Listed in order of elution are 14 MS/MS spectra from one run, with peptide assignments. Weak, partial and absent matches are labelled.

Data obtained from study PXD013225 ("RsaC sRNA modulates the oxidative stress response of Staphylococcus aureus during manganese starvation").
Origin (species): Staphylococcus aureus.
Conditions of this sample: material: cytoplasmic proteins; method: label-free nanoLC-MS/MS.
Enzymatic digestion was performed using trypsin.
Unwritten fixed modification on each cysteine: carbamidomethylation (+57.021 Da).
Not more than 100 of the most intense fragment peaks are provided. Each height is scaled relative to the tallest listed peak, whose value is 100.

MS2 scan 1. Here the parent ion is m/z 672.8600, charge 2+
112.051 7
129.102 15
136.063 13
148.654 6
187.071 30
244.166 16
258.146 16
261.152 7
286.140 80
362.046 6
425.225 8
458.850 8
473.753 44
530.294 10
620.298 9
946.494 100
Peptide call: GEVLPTKNTSGGGK
How sure: high
Molecular formula: C56H97N17O21
Bonds covered: 6 of 13
Source protein: Small ribosomal subunit protein uS3 (rpsC, P66552)
Residues: 204-217
Order not fixed by the main ion series: G1-E2, T6-K7, N8-G11, G12-K14
Labelled peaks: 129.102 y1-H2O; 187.071 b2; 258.146 a3; 261.152 y3; 286.140 b3; 425.225 y9^2; 473.753 y10^2; 530.294 y11^2; 620.298 y7; 946.494 y10

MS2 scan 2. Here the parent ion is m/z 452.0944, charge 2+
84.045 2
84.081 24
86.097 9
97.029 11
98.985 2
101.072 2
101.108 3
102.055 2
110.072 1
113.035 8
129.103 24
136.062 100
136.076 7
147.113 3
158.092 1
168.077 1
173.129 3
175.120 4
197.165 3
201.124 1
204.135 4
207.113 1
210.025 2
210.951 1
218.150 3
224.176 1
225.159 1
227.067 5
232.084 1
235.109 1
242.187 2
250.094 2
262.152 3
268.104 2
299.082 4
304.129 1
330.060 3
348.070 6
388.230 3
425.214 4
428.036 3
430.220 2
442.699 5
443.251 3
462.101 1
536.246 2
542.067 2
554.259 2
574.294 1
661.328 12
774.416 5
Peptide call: no reliable match

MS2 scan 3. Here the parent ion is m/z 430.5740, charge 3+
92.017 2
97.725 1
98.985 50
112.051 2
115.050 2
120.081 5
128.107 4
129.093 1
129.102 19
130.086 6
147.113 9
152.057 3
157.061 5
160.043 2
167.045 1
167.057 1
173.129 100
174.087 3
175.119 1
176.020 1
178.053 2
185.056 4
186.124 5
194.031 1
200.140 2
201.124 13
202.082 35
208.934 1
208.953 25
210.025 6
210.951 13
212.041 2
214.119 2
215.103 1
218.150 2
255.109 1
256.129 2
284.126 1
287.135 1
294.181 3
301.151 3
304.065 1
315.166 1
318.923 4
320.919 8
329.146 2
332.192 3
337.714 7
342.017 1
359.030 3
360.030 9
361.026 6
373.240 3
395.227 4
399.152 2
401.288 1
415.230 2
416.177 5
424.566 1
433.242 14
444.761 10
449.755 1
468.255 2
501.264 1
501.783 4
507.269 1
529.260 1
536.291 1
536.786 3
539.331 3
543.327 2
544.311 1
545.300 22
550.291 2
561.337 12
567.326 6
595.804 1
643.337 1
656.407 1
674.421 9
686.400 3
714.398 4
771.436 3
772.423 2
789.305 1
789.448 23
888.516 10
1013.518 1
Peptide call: SLSNVDIKTNAK
How sure: very high
Molecular formula: C54H96N16O20
Bonds covered: 10 of 11
Source protein: Alkyl hydroperoxide reductase subunit F (ahpF, P66012)
Residues: 392-403
Order not fixed by the main ion series: S1-L2
Labelled peaks: 129.102 y1-H2O; 130.086 y1-NH3; 147.113 y1; 173.129 a2; 174.087 internal SN-CO; 186.124 internal NV-CO; 200.140 y2-H2O; 201.124 b2; 202.082 internal SN; 214.119 internal NV; 215.103 internal VD; 218.150 y2; 287.135 internal TNA; 301.151 internal SNV; 315.166 y3-NH3; 329.146 internal NVD; 332.192 y3; 337.714 y6^2; 395.227 y7^2; 415.230 y4-H2O; 416.177 internal SNVD; 424.566 prec-H2O^3; 433.242 y4; 444.761 y8^2; 501.264 b5; 501.783 y9^2; 536.291 y10-H2O^2; 536.786 b10^2; 543.327 y5-H2O; 544.311 y5-NH3; 545.300 y10^2; 561.337 y5; 656.407 y6-H2O; 674.421 y6; 771.436 y7-H2O; 772.423 y7-NH3; 789.448 y7; 888.516 y8

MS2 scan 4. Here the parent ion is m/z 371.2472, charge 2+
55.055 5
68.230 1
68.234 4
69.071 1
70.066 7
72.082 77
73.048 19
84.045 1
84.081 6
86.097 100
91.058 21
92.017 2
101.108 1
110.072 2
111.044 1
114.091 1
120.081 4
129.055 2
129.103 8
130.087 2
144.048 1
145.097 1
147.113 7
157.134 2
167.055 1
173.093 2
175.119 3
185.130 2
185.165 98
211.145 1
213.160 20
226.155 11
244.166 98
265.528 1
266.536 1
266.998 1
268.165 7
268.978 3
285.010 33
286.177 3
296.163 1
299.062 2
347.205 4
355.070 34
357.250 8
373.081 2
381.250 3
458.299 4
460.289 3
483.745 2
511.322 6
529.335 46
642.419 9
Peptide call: VIATLPK
How sure: very high
Molecular formula: C35H64N8O9
Bonds covered: 6 of 6
Source protein: Large ribosomal subunit protein uL24 (rplX, P60734)
Residues: 23-29
Order not fixed by the main ion series: none
Labelled peaks: 70.066 Imm-P; 72.082 Imm-V; 84.081 Imm-K-NH3; 86.097 Imm-L/I; 101.108 Imm-K; 129.103 y1-H2O; 130.087 y1-NH3; 145.097 internal AT-CO; 147.113 y1; 157.134 internal IA-CO; 173.093 internal AT; 185.130 internal IA; 185.165 a2; 211.145 internal LP; 213.160 b2; 226.155 y2-H2O; 244.166 y2; 268.165 internal IAT-H2O; 286.177 internal IAT; 357.250 y3; 458.299 y4; 511.322 y5-H2O; 529.335 y5; 642.419 y6

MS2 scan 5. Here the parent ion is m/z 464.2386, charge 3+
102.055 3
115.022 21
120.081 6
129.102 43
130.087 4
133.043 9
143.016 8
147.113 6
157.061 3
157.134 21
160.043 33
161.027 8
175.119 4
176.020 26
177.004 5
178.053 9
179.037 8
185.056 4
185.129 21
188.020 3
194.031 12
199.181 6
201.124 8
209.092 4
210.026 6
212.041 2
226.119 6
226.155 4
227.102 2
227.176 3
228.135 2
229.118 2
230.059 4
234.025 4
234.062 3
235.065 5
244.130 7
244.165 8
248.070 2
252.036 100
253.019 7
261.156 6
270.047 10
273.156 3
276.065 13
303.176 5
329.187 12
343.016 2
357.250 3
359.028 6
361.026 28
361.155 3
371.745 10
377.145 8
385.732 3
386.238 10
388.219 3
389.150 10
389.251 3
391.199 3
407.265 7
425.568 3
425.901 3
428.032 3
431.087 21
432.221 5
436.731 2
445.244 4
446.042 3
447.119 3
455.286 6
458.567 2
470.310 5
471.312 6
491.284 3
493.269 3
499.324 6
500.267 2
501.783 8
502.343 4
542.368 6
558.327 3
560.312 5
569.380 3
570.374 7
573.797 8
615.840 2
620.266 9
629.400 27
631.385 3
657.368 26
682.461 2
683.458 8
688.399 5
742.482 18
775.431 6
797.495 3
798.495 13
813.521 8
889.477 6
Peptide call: CDILNSGELKNK
How sure: high
Molecular formula: C57H99N17O21S
Bonds covered: 10 of 11
Source protein: Pyruvate kinase (pyk, Q99TG5)
Residues: 144-155
Order not fixed by the main ion series: E8-L9
Labelled peaks: 102.055 Imm-E; 129.102 y1-H2O; 130.087 y1-NH3; 133.043 a1; 147.113 y1; 244.130 y2-NH3; 248.070 a2; 261.156 y2; 276.065 b2; 361.155 a3; 388.219 y7^2; 389.150 b3; 389.251 y3; 436.731 y8-NH3^2; 445.244 y8^2; 458.567 prec-NH3^3; 493.269 y9-NH3^2; 501.783 y9^2; 558.327 y10^2; 615.840 y11^2; 631.385 y5; 688.399 y6; 775.431 y7; 889.477 y8
Probably co-isolated: DKFNDIPKEQR, 3+, precursor 463.91. Ions: 175.119 y1; 303.176 y2; 391.199 b3; 432.221 y3; 560.312 y4; 620.266 b5; 657.368 y5

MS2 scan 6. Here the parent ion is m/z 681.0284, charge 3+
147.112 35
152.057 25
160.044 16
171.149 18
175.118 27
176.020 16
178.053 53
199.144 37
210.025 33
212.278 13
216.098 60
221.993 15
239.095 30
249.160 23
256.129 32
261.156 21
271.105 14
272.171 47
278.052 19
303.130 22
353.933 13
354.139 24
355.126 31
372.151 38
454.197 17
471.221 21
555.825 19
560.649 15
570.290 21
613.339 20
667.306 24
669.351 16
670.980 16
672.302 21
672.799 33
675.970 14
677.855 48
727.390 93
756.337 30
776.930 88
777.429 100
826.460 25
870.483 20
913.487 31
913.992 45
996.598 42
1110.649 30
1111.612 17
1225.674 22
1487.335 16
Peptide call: TNSSVVVEDNPAIRGQINK
How sure: very high
Molecular formula: C85H145N27O31
Bonds covered: 11 of 18
Source protein: Large ribosomal subunit protein uL30 (rpmD, P0A0F9)
Residues: 31-49
Order not fixed by the main ion series: T1-N2, P11-I17
Labelled peaks: 147.112 y1; 171.149 internal VV-CO; 199.144 internal VV; 216.098 b2; 261.156 y2; 303.130 b3; 372.151 b4-H2O; 471.221 b5-H2O; 555.825 y10^2; 570.290 b6-H2O; 613.339 y11^2; 669.351 b7-H2O; 677.855 y12^2; 727.390 y13^2; 776.930 y14^2; 777.429 y14^2 iso1; 826.460 y15^2; 913.487 y17^2; 913.992 y17^2 iso1; 996.598 y9; 1110.649 y10; 1225.674 y11

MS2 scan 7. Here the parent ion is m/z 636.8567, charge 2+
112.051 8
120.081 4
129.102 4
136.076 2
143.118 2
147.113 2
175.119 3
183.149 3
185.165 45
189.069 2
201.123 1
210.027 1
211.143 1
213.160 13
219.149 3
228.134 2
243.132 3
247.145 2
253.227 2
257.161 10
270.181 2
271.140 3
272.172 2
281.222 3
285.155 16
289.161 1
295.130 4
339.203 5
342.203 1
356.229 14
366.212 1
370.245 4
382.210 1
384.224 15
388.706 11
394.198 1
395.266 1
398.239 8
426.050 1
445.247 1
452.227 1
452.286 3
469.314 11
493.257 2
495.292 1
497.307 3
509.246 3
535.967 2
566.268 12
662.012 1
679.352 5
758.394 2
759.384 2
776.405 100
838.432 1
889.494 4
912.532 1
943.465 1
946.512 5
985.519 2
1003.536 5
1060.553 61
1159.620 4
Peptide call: IVGGGLPIGGYGGR
How sure: very high
Molecular formula: C57H93N17O16
Bonds covered: 12 of 13
Source protein: Glutamate-1-semialdehyde 2,1-aminomutase 2 (hemL2, Q99T15)
Residues: 269-282
Order not fixed by the main ion series: none
Labelled peaks: 136.076 Imm-Y; 175.119 y1; 183.149 internal LP-CO; 185.165 a2; 211.143 internal LP; 213.160 b2; 228.134 internal GGL; 270.181 b3; 271.140 internal VGGG; 285.155 internal GGGL; 289.161 y3; 356.229 a5; 366.212 b5-H2O; 384.224 b5; 388.706 y8^2; 445.247 y9^2; 452.227 y4; 469.314 a6; 497.307 b6; 509.246 y5; 566.268 y6; 679.352 y7; 759.384 y8-NH3; 776.405 y8; 889.494 y9; 946.512 y10; 1003.536 y11; 1060.553 y12; 1159.620 y13

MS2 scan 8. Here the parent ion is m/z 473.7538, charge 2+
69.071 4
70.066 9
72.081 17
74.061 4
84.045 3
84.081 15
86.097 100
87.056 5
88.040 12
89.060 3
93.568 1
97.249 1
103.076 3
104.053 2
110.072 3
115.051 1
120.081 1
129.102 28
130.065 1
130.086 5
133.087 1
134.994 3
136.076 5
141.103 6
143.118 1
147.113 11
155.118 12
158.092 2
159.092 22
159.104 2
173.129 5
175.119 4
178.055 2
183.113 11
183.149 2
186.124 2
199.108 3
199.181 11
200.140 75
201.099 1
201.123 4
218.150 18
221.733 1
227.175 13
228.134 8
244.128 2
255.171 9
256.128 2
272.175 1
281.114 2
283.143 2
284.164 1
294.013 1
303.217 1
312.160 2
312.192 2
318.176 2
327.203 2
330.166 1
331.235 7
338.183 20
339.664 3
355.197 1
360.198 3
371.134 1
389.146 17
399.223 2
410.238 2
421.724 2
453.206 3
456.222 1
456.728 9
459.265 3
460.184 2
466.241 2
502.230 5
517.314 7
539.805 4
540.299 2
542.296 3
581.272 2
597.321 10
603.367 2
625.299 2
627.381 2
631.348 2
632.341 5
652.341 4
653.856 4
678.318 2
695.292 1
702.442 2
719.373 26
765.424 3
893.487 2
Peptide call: NISDWIAK
How sure: very high
Molecular formula: C43H67N11O13
Bonds covered: 6 of 7
Order not fixed by the main ion series: N1-I2
Labelled peaks: 84.081 Imm-K-NH3; 86.097 Imm-L/I; 87.056 a1; 88.040 Imm-D; 129.102 y1-H2O; 130.086 y1-NH3; 147.113 y1; 159.092 Imm-W; 200.140 a2; 201.123 y2-NH3; 218.150 y2; 228.134 b2; 331.235 y3; 371.134 internal SDW-H2O; 389.146 internal SDW; 502.230 internal ISDW; 517.314 y4; 632.341 y5; 719.373 y6
Probably co-isolated: ILDGKQIAKDYR, 3+, precursor 473.94. Ions: 175.119 y1; 227.175 b2; 338.183 y2; 399.223 b4; 652.341 y5; 765.424 y6; 893.487 y7

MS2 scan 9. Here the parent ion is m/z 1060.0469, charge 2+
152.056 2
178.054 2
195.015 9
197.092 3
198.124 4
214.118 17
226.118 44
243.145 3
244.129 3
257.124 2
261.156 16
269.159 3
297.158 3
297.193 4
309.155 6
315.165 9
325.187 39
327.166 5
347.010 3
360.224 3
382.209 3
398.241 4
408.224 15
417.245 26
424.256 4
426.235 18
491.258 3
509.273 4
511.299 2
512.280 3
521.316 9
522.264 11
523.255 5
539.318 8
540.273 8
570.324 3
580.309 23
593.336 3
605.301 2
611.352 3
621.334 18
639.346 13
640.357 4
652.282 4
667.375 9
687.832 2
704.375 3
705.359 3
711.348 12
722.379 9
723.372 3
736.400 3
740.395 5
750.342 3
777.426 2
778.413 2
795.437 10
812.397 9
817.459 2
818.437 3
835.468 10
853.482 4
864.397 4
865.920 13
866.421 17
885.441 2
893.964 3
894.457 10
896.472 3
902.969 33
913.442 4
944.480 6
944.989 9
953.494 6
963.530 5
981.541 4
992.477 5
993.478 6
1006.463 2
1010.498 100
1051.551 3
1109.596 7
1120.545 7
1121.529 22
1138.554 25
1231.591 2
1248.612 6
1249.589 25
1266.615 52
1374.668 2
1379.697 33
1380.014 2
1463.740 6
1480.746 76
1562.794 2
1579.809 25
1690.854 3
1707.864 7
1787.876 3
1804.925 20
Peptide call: VNTPQVTIQQPTTMYGVNK
How sure: very high
Molecular formula: C92H151N25O30S
Bonds covered: 16 of 18
Source protein: Uncharacterized epimerase/dehydratase SAV0553 (SAV0553, Q99W56)
Residues: 128-146
Order not fixed by the main ion series: V1-N2, N18-K19
Labelled peaks: 197.092 b2-NH3; 198.124 internal PQ-CO; 214.118 b2; 226.118 internal PQ; 243.145 y2-H2O; 244.129 y2-NH3; 257.124 internal QQ; 261.156 y2; 297.158 b3-H2O; 309.155 internal TPQ-H2O; 315.165 b3; 325.187 internal PQV; 327.166 internal TPQ; 360.224 y3; 417.245 y4; 426.235 internal TPQV; 512.280 a5; 522.264 b5-H2O; 523.255 b5-NH3; 539.318 internal PQVTI; 540.273 b5; 580.309 y5; 611.352 a6; 621.334 b6-H2O; 639.346 b6; 667.375 internal PQVTIQ; 711.348 y6; 722.379 b7-H2O; 723.372 b7-NH3; 740.395 b7; 812.397 y7; 835.468 b8-H2O; 853.482 b8; 893.964 y16-H2O^2; 894.457 y16-NH3^2; 902.969 y16^2; 913.442 y8; 944.480 y17-H2O^2; 944.989 y17-H2O^2 iso1; 953.494 y17^2; 963.530 b9-H2O; 981.541 b9; 992.477 y9-H2O; 993.478 y9-NH3; 1010.498 y9; 1109.596 b10; 1120.545 y10-H2O; 1121.529 y10-NH3; 1138.554 y10; 1248.612 y11-H2O; 1249.589 y11-NH3; 1266.615 y11; 1379.697 y12; 1480.746 y13; 1562.794 y14-NH3; 1579.809 y14; 1690.854 y15-NH3; 1707.864 y15; 1804.925 y16

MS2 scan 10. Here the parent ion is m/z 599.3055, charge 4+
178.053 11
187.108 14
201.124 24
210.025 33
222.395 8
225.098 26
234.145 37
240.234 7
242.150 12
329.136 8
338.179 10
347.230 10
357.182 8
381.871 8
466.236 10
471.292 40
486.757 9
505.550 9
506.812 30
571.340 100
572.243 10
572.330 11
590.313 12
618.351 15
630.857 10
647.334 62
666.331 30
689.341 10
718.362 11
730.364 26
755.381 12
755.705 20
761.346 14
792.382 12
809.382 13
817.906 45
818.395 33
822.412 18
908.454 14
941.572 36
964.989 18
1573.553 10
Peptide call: LQSHIENLQNRGEDIGNEISK
How sure: very high
Molecular formula: C99H164N32O37
Bonds covered: 12 of 20
Order not fixed by the main ion series: L1-Q2, E6-N7, N10-D14, N17-E18, S20-K21
Labelled peaks: 234.145 y2; 242.150 b2; 347.230 y3; 466.236 b4; 590.313 y5; 647.334 y6; 666.331 y12^2; 689.341 y18^3; 718.362 y19^3; 730.364 y13^2; 809.382 b14-NH3^2; 817.906 b14^2; 822.412 b7; 908.454 y16^2; 964.989 y17^2

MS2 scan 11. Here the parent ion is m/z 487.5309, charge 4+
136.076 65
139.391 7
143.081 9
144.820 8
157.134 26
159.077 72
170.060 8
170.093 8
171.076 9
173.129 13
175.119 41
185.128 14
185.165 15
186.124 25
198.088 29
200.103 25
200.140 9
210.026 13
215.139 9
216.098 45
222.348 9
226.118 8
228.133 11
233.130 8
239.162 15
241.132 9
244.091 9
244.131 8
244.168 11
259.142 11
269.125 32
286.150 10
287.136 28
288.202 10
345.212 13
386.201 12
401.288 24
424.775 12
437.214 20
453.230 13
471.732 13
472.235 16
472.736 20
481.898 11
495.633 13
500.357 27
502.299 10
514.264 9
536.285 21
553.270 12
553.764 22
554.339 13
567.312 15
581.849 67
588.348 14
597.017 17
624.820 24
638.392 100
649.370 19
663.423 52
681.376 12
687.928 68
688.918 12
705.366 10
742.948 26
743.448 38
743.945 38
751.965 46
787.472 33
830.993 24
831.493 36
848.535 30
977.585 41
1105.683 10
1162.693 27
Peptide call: SAGASAQVLGKEGKYVLIR
How sure: very high
Molecular formula: C86H147N25O26
Bonds covered: 16 of 18
Source protein: Large ribosomal subunit protein uL2 (rplB, P60431)
Residues: 157-175
Order not fixed by the main ion series: S1-A2, G13-K14
Labelled peaks: 136.076 Imm-Y; 159.077 b2; 175.119 y1; 186.124 internal GK; 198.088 b3-H2O; 200.103 internal AQ; 200.140 internal QV-CO; 216.098 b3; 228.133 internal QV; 259.142 a4; 269.125 b4-H2O; 287.136 b4; 288.202 y2; 386.201 internal SAQV; 401.288 y3; 424.775 y7^2; 500.357 y4; 554.339 y15^3; 581.849 y10^2; 597.017 y17^3; 638.392 y11^2; 663.423 y5; 687.928 y12^2; 742.948 y13-H2O^2; 743.448 y13-NH3^2; 743.945 y13-NH3^2 iso1; 751.965 y13^2; 787.472 y14^2; 830.993 y15^2; 831.493 y15^2 iso1; 848.535 y7; 977.585 y8; 1105.683 y9; 1162.693 y10

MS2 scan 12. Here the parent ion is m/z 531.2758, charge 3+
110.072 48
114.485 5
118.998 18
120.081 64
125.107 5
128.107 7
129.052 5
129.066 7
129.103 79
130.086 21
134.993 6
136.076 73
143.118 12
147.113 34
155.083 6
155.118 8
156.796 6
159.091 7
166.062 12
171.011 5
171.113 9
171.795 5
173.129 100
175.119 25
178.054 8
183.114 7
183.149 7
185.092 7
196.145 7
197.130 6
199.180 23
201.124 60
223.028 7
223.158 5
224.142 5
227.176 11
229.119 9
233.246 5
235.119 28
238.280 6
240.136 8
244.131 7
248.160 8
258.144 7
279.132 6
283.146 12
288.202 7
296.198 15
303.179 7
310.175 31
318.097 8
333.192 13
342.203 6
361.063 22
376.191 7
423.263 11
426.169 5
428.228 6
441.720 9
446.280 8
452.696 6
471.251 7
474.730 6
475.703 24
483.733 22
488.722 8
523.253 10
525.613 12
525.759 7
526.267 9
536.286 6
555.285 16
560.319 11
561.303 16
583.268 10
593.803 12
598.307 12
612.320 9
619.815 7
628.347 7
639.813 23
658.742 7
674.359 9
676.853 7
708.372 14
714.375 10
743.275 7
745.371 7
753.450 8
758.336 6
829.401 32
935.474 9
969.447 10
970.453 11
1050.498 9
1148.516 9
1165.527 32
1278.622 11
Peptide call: LSILDDNFNHIYK
How sure: very high
Molecular formula: C73H110N18O22
Bonds covered: 10 of 12
Order not fixed by the main ion series: L1-S2, N7-F8
Labelled peaks: 110.072 Imm-H; 120.081 Imm-F; 129.103 y1-H2O; 130.086 y1-NH3; 136.076 Imm-Y; 147.113 y1; 173.129 a2; 183.114 b2-H2O; 199.180 internal IL-CO; 201.124 b2; 227.176 internal IL; 229.119 internal LD; 296.198 b3-H2O; 310.175 y2; 342.203 internal ILD; 423.263 y3; 525.759 y8^2; 560.319 y4; 583.268 y9^2; 639.813 y10^2; 674.359 y5; 935.474 y7; 1050.498 y8; 1148.516 y9-NH3; 1165.527 y9; 1278.622 y10

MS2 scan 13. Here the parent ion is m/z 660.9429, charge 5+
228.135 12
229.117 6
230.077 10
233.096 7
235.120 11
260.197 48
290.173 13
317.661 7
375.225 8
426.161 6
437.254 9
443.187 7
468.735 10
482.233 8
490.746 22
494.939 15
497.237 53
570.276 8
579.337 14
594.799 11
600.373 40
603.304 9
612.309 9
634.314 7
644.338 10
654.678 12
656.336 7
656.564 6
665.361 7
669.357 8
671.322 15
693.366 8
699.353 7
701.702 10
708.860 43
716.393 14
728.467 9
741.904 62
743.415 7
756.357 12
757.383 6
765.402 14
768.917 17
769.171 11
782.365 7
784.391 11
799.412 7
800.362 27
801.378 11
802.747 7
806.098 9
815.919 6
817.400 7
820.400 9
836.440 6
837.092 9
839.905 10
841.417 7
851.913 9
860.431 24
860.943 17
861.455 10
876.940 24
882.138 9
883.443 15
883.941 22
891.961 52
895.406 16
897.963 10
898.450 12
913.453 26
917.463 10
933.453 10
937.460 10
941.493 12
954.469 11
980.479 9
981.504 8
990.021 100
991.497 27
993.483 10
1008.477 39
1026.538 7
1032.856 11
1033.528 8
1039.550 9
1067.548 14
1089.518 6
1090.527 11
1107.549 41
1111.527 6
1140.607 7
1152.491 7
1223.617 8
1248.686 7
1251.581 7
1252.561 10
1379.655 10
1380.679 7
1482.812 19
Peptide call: no peptide assigned
Part of the spectrum fits: NVGGDNVDIHSIVPVGQDPHEYEVKPKDIK, 5+, precursor 660.54. Ions: 260.197 y2; 375.225 y3; 443.187 b5; 600.373 y5; 728.467 y6; 1248.686 y10

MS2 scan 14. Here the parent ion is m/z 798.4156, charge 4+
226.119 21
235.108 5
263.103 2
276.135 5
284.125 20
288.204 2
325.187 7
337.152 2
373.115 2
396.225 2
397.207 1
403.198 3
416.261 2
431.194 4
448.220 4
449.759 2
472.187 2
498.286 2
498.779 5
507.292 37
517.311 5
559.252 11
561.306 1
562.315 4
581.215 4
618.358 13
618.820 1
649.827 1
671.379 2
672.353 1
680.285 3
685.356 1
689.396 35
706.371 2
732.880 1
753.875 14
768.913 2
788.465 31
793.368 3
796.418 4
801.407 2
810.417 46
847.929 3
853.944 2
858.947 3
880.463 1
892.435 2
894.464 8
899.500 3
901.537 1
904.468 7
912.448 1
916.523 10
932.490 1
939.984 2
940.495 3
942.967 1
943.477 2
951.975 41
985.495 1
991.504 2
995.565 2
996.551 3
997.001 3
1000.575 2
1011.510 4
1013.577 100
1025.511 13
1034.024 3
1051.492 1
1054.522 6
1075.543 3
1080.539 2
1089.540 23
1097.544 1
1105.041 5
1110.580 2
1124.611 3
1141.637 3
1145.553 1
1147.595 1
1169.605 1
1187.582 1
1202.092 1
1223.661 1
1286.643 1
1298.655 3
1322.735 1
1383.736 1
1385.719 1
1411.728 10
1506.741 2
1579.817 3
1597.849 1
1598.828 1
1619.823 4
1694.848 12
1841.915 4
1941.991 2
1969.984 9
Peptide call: HAPCDVLVVRTEELPADFQPQVATTQLR
How sure: very high
Molecular formula: C139H224N40O44S
Bonds covered: 19 of 27
Source protein: Putative universal stress protein SAV1710 (SAV1710, Q99TF3)
Residues: 134-161
Order not fixed by the main ion series: H1-D5, R10-E13, L27-R28
Labelled peaks: 226.119 internal QP; 235.108 internal DF-CO; 263.103 internal DF; 276.135 internal FQ; 284.125 internal PAD; 288.204 y2; 325.187 internal PQV; 396.225 internal PQVA; 397.207 internal LPAD; 416.261 y3; 431.194 internal PADF; 449.759 y8-H2O^2; 472.187 internal PCDV; 498.286 y9-H2O^2; 498.779 y9-NH3^2; 507.292 y9^2; 517.311 y4; 559.252 internal PADFQ; 562.315 y10-H2O^2; 581.215 b5; 618.358 y5; 671.379 y6-H2O; 680.285 b6; 689.396 y6; 753.875 b13^2; 788.465 y7; 793.368 b7; 801.407 b14-H2O^2; 810.417 b14^2; 858.947 b15^2; 892.435 b8; 894.464 b16^2; 899.500 y8-NH3; 916.523 y8; 942.967 b17-H2O^2; 943.477 b17-H2O^2 iso1; 951.975 b17^2; 991.504 b9; 995.565 y9-H2O; 996.551 y9-NH3; 1013.577 y9; 1025.511 b18^2; 1080.539 b19-H2O^2; 1089.540 b19^2; 1124.611 y10-NH3; 1141.637 y10; 1202.092 b21^2; 1385.719 y12-H2O; 1506.741 b13; 1619.823 b14